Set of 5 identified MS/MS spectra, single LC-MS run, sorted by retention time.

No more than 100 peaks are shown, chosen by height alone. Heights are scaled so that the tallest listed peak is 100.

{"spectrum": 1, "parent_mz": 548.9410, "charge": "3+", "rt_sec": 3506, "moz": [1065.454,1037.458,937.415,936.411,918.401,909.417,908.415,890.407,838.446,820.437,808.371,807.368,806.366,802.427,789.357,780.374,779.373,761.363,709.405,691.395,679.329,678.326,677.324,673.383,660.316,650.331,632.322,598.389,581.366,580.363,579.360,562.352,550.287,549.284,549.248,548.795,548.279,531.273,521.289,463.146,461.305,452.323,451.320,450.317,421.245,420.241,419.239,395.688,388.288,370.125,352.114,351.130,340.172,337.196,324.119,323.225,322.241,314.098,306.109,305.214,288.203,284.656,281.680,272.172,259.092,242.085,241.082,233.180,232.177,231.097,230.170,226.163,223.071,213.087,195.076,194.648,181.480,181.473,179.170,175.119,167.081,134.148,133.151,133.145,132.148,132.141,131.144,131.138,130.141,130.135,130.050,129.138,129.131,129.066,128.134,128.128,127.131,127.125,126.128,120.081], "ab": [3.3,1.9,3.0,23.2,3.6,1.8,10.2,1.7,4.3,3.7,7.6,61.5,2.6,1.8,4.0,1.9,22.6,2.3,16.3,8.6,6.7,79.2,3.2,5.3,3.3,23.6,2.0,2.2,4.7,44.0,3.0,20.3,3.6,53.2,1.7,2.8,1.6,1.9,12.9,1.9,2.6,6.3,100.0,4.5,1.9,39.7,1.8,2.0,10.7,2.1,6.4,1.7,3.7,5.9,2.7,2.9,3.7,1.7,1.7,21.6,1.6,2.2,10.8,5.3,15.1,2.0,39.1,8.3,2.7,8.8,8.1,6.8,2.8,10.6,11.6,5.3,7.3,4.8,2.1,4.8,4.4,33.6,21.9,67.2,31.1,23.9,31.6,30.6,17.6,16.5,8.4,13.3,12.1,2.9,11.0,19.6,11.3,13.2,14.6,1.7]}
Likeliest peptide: (+304.21)-DEEEEEEK(+304.21) (confidence 98%)
Matched intensity: 81%; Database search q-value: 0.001
Annotation: 451.320 is y1 | 226.163 is y1(2+) | 580.363 is y2 | 709.405 is y3 | 838.446 is y4 | 420.241 is b1 | 678.326 is b3 | 807.368 is b4 | 936.411 is b5 | 1065.454 is b6 | 562.352 is y2-H2O | 281.680 is y2-H2O(2+) | 691.395 is y3-H2O | 820.437 is y4-H2O | 531.273 is b2-H2O | 660.316 is b3-H2O | 789.357 is b4-H2O | 918.401 is b5-H2O | 521.289 is a2 | 650.331 is a3 | 779.373 is a4 | 908.415 is a5 | 1037.458 is a6 | 231.097 is internal EE-CO | 241.082 is internal EE-H2O | 259.092 is internal EE | 305.214 is whole tag | 126.128 is tag reporter | 127.125 is tag reporter | 127.131 is tag reporter | 128.128 is tag reporter | 128.134 is tag reporter | 129.131 is tag reporter | 129.138 is tag reporter | 130.135 is tag reporter | 130.141 is tag reporter | 131.138 is tag reporter | 131.144 is tag reporter | 132.141 is tag reporter | 132.148 is tag reporter | 133.145 is tag reporter | 133.151 is tag reporter | 134.148 is tag reporter | 242.085 is internal EE-H2O M+1 | 421.245 is b1 M+1 | 452.323 is y1 M+1 | 581.366 is y2 M+1 | 679.329 is b3 M+1 | 780.374 is a4 M+1 | 808.371 is b4 M+1 | 909.417 is a5 M+1 | 937.415 is b5 M+1

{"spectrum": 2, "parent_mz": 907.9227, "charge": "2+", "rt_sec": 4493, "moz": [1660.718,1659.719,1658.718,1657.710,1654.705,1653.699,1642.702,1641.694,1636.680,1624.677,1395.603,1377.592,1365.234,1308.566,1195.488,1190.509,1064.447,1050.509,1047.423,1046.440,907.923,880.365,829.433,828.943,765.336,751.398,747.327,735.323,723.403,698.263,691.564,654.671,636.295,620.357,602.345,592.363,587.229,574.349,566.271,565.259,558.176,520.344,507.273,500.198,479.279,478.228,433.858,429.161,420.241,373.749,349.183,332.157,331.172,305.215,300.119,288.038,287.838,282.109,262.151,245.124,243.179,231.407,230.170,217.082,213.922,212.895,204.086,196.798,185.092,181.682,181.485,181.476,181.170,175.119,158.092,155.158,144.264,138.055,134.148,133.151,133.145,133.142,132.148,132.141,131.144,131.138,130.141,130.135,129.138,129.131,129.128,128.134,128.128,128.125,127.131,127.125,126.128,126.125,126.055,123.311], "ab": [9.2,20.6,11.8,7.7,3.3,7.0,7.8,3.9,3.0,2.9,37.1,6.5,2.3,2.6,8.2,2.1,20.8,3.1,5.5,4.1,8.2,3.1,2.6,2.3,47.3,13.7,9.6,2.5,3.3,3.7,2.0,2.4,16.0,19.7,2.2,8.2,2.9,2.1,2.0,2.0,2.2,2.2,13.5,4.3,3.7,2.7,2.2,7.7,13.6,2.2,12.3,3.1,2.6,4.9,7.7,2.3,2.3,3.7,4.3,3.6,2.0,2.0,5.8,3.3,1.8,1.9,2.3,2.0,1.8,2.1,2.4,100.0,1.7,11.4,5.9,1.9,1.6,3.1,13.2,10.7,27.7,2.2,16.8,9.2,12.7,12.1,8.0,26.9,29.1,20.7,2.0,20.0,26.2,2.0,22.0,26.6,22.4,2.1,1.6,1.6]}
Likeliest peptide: (+304.21)-DSLMPSDEASESSR (confidence 99%)
Matched intensity: 72%; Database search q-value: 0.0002
Annotation: 175.119 is y1 | 262.151 is y2 | 349.183 is y3 | 478.228 is y4 | 565.259 is y5 | 636.295 is y6 | 765.336 is y7 | 880.365 is y8 | 1064.447 is y10 | 1195.488 is y11 | 1308.566 is y12 | 1395.603 is y13 | 420.241 is b1 | 507.273 is b2 | 620.357 is b3 | 751.398 is b4 | 1050.509 is b7 | 158.092 is y1-NH3 | 245.124 is y2-NH3 | 331.172 is y3-H2O | 332.157 is y3-NH3 | 747.327 is y7-H2O | 1046.440 is y10-H2O | 1047.423 is y10-NH3 | 1377.592 is y13-H2O | 602.345 is b3-H2O | 479.279 is a2 | 592.363 is a3 | 723.403 is a4 | 907.923 is parent(2+) | 185.092 is internal PS | 217.082 is internal SE | 282.109 is internal PSD-H2O | 300.119 is internal PSD | 429.161 is internal PSDE | 500.198 is internal PSDEA | 587.229 is internal PSDEAS | 305.215 is whole tag | 126.125 is tag reporter | 126.128 is tag reporter | 127.125 is tag reporter | 127.131 is tag reporter | 128.125 is tag reporter | 128.128 is tag reporter | 128.134 is tag reporter | 129.128 is tag reporter | 129.131 is tag reporter | 129.138 is tag reporter | 130.135 is tag reporter | 130.141 is tag reporter | 131.138 is tag reporter | 131.144 is tag reporter | 132.141 is tag reporter | 132.148 is tag reporter | 133.142 is tag reporter | 133.145 is tag reporter | 133.151 is tag reporter | 134.148 is tag reporter

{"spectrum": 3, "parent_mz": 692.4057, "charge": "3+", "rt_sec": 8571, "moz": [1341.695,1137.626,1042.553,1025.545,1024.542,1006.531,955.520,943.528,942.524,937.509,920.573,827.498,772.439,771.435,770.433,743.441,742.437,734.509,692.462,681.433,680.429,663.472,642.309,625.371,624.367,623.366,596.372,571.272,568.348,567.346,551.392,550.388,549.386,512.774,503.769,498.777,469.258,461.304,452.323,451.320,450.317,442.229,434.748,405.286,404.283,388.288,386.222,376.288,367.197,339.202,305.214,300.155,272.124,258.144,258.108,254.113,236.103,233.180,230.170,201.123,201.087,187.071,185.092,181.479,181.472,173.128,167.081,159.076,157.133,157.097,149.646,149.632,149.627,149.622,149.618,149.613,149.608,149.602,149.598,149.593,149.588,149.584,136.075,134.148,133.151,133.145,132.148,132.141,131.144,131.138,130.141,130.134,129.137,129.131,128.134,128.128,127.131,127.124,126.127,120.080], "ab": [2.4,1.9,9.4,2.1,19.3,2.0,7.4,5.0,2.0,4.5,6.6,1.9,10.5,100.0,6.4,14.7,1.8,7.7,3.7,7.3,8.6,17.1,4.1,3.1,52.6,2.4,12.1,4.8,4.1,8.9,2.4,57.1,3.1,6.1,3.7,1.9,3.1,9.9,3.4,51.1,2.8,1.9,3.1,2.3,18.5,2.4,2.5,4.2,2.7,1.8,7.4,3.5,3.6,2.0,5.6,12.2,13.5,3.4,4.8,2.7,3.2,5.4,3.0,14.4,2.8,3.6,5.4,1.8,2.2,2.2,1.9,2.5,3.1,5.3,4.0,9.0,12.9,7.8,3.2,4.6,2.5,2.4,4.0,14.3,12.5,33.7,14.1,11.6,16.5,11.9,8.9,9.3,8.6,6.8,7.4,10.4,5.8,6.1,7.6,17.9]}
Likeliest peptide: (+304.21)-VGYFPSSLGEAIVK(+304.21) (confidence 99%)
Matched intensity: 78%; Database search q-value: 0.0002
Annotation: 451.320 is y1 | 550.388 is y2 | 663.472 is y3 | 734.509 is y4 | 920.573 is y6 | 404.283 is b1 | 461.304 is b2 | 624.367 is b3 | 771.435 is b4 | 955.520 is b6 | 1042.553 is b7 | 1341.695 is b10 | 937.509 is b6-H2O | 1024.542 is b7-H2O | 1137.626 is b8-H2O | 376.288 is a1 | 596.372 is a3 | 743.441 is a4 | 157.097 is internal PS-CO | 159.076 is internal GE-CO | 167.081 is internal PS-H2O | 173.128 is internal SL-CO | 185.092 is internal PS | 187.071 is internal GE | 201.087 is internal EA | 201.123 is internal SL | 254.113 is internal PSS-H2O | 258.108 is internal GEA | 258.144 is internal SLG | 272.124 is internal PSS | 300.155 is internal LGE | 442.229 is internal PSSLG | 571.272 is internal PSSLGE | 120.080 is imm. F | 136.075 is imm. Y | 305.214 is whole tag | 126.127 is tag reporter | 127.124 is tag reporter | 127.131 is tag reporter | 128.128 is tag reporter | 128.134 is tag reporter | 129.131 is tag reporter | 129.137 is tag reporter | 130.134 is tag reporter | 130.141 is tag reporter | 131.138 is tag reporter | 131.144 is tag reporter | 132.141 is tag reporter | 132.148 is tag reporter | 133.145 is tag reporter | 133.151 is tag reporter | 134.148 is tag reporter | 405.286 is b1 M+1 | 452.323 is y1 M+1 | 551.392 is y2 M+1 | 625.371 is b3 M+1 | 772.439 is b4 M+1 | 1025.545 is b7-H2O M+1

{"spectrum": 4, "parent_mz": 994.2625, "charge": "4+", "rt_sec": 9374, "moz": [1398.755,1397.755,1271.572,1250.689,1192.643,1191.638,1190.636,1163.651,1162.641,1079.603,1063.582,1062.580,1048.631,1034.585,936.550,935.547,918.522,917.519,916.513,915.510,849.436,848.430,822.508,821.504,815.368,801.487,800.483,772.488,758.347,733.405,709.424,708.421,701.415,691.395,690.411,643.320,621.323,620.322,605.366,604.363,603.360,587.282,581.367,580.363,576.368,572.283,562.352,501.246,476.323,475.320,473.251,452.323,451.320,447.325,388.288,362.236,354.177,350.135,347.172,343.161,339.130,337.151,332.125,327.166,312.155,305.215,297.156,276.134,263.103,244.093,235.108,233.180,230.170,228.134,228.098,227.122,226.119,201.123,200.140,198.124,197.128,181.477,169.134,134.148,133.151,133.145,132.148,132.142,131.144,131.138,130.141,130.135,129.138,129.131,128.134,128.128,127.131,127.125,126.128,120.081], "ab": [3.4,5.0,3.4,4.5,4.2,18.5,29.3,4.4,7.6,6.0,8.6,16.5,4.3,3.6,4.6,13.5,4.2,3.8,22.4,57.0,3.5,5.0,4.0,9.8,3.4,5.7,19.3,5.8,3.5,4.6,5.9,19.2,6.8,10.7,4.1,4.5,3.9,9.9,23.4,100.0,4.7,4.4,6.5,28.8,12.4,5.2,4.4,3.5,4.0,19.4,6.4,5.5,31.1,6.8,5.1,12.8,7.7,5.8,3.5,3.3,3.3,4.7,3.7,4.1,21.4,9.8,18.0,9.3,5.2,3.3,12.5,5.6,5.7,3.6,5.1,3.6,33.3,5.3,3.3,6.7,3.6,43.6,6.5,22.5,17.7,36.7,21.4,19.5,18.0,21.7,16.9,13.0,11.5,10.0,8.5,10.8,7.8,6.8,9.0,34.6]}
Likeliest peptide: (+304.21)-GLEPVDFQPQAGFAADGVESGTVFSDINLQEK(+304.21) (confidence 99%)
Matched intensity: 88%; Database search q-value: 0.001
Annotation: 451.320 is y1 | 580.363 is y2 | 708.421 is y3 | 821.504 is y4 | 935.547 is y5 | 1048.631 is y6 | 1250.689 is y8 | 1397.755 is y9 | 362.236 is b1 | 475.320 is b2 | 604.363 is b3 | 701.415 is b4 | 800.483 is b5 | 915.510 is b6 | 1062.580 is b7 | 1190.636 is b8 | 562.352 is y2-H2O | 690.411 is y3-H2O | 691.395 is y3-NH3 | 918.522 is y5-NH3 | 447.325 is a2 | 576.368 is a3 | 772.488 is a5 | 1034.585 is a7 | 1162.641 is a8 | 169.134 is internal PV-CO | 197.128 is internal PV | 198.124 is internal QP-CO | 200.140 is internal IN-CO | 201.123 is internal TV | 226.119 is internal QP | 228.134 is internal IN | 235.108 is internal FS | 244.093 is internal ADG | 263.103 is internal DF | 276.134 is internal FQ | 297.156 is internal PQA | 312.155 is internal PVD | 332.125 is internal FSD-H2O | 343.161 is internal DIN | 347.172 is internal AGFA | 350.135 is internal FSD | 354.177 is internal QPQ | 501.246 is internal FQPQ | 572.283 is internal PQAGFA | 587.282 is internal PVDFQ | 120.081 is imm. F | 305.215 is whole tag | 126.128 is tag reporter | 127.125 is tag reporter | 127.131 is tag reporter | 128.128 is tag reporter | 128.134 is tag reporter | 129.131 is tag reporter | 129.138 is tag reporter | 130.135 is tag reporter | 130.141 is tag reporter | 131.138 is tag reporter | 131.144 is tag reporter | 132.142 is tag reporter | 132.148 is tag reporter | 133.145 is tag reporter | 133.151 is tag reporter | 134.148 is tag reporter | 227.122 is internal QP M+1 | 452.323 is y1 M+1 | 476.323 is b2 M+1 | 581.367 is y2 M+1 | 605.366 is b3 M+1 | 709.424 is y3 M+1 | 801.487 is b5 M+1 | 822.508 is y4 M+1 | 916.513 is b6 M+1 | 917.519 is b6 M+2 | 936.550 is y5 M+1 | 1063.582 is b7 M+1 | 1163.651 is a8 M+1 | 1191.638 is b8 M+1 | 1192.643 is b8 M+2 | 1398.755 is y9 M+1

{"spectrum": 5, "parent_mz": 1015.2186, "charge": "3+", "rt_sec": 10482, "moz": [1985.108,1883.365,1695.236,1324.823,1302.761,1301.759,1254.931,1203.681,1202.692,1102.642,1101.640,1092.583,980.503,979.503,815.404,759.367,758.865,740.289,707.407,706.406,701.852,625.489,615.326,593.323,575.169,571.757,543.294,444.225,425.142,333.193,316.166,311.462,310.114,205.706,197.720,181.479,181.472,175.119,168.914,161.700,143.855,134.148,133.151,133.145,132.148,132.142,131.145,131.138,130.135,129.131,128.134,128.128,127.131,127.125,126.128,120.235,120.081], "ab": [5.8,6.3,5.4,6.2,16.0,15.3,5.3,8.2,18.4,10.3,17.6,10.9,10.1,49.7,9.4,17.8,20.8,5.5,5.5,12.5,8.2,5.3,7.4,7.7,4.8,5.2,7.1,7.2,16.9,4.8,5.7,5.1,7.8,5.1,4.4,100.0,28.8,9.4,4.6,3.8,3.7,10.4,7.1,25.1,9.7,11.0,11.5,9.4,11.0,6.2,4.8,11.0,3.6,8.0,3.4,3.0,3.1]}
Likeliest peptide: (+304.21)-NSSIASDIHGDDLIVTPFAQVLASLR (confidence 90%)
Matched intensity: 65%; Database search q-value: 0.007
Annotation: 175.119 is y1 | 1101.640 is y10 | 1202.692 is y11 | 1301.759 is y12 | 593.323 is b3 | 706.406 is b4 | 979.503 is b7 | 1092.583 is b8 | 615.326 is b9(2+) | 758.865 is b12(2+) | 815.404 is b13(2+) | 310.114 is internal HGD | 316.166 is internal PFA | 425.142 is internal HGDD | 444.225 is internal PFAQ | 543.294 is internal PFAQV | 120.081 is imm. F | 126.128 is tag reporter | 127.125 is tag reporter | 127.131 is tag reporter | 128.128 is tag reporter | 128.134 is tag reporter | 129.131 is tag reporter | 130.135 is tag reporter | 131.138 is tag reporter | 131.145 is tag reporter | 132.142 is tag reporter | 132.148 is tag reporter | 133.145 is tag reporter | 133.151 is tag reporter | 134.148 is tag reporter | 707.407 is b4 M+1 | 759.367 is b12(2+) M+1 | 980.503 is b7 M+1 | 1102.642 is y10 M+1 | 1302.761 is y12 M+1

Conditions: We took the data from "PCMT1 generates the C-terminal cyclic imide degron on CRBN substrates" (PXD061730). Species in the dataset: Homo sapiens and Mus musculus. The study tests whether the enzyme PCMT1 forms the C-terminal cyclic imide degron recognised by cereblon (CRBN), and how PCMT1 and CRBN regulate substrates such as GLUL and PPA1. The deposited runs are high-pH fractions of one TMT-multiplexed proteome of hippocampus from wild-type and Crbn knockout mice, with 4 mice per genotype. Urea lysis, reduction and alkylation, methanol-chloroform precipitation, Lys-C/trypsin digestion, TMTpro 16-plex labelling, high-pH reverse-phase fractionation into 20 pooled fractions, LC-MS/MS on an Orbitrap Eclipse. Recorded for this sample: run type: fraction series; material: hippocampus; tmt channels: wild type and Crbn knockout mice (4 each); fraction: 4. The proteins were cleaved with trypsin. Data were collected with HCD fragmentation on Orbitrap Eclipse.